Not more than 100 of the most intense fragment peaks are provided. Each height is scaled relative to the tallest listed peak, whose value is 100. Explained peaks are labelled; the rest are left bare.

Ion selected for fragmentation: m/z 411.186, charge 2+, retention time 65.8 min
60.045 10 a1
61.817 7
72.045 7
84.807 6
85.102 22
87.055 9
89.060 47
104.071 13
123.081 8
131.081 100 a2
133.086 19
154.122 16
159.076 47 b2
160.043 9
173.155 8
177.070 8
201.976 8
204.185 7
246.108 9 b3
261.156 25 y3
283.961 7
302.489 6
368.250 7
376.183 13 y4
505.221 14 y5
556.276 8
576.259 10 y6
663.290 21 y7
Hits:
* SASAEDGGK [confident, 99%]
PTMs: none
Molecular formula: C31H52N10O16
Calculated mass: 820.3563 Da
Matched intensity: 53%
Species: Desulfovibrio ferrophilus
Residues whose order the peaks leave open: S1-A2, G7-K9

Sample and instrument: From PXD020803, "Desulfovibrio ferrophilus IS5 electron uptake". The sample was sourced from Desulfovibrio ferrophilus. Digested with trypsin. Spectra were acquired on Q Exactive HF.